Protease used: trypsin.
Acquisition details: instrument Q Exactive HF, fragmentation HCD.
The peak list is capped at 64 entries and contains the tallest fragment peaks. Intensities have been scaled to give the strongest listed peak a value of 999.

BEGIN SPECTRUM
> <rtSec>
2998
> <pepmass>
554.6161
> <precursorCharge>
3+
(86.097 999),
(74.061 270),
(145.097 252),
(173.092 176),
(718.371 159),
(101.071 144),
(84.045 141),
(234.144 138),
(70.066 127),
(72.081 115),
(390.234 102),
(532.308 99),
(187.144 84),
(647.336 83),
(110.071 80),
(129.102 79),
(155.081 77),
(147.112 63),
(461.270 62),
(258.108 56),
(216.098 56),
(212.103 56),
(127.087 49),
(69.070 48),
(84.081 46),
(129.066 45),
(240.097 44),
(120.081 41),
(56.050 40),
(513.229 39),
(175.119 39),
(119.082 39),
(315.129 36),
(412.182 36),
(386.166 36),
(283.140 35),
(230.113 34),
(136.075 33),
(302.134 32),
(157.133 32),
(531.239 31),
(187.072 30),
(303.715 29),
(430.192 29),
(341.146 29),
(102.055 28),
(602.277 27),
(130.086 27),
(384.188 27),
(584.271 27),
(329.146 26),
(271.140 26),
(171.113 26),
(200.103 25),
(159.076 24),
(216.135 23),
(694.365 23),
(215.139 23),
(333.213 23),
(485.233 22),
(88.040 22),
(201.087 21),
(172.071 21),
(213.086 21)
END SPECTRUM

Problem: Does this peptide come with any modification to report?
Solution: Nope.

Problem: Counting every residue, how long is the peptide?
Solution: It contains 17 residues.

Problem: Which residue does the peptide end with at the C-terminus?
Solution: K (lysine).

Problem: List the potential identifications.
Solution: TAEQTAQTIADAAGVSK (very strong, 99%)

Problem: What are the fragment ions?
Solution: 147.11 = y1, 74.06 = y1++, 234.14 = y2, 333.21 = y3, 390.23 = y4, 461.27 = y5, 532.31 = y6, 647.34 = y7, 718.37 = y8, 173.09 = b2, 302.13 = b3, 430.19 = b4, 531.24 = b5, 602.28 = b6, 129.10 = y1-H2O, 130.09 = y1-NH3, 216.14 = y2-H2O, 155.08 = b2-H2O, 412.18 = b4-H2O, 513.23 = b5-H2O, 584.27 = b6-H2O, 145.10 = a2, 129.07 = int(AG), 159.08 = int(AD-CO), 187.07 = int(AD), 187.14 = int(TI-CO), 200.10 = int(AQ), 201.09 = int(AE), 212.10 = int(QT-H2O), 215.14 = int(TI), 230.11 = int(QT), 240.10 = int(EQ-H2O), 258.11 = int(EQ), 315.13 = int(DAAG), 329.15 = int(AEQ), 72.08 = V immonium, 84.05 = E-H2O immonium, 84.08 = K-NH3 immonium, 86.10 = L/I immonium, 88.04 = D immonium, 101.07 = Q immonium, 102.06 = E immonium

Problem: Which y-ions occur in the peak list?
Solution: y1, y2, y3, y4, y5, y6, y7 and y8.

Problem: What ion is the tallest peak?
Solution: The signal at m/z 86.097 corresponds to L/I immonium, namely the immonium ion of leucine or isoleucine.

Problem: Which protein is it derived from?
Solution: Flagellum-specific peptidoglycan hydrolase FlgJ (FlgJ) (R53137_KAKDMLNK_01334, A0ABM9MZM7), residues 138 to 154 (other genes whose proteins hold it: 1).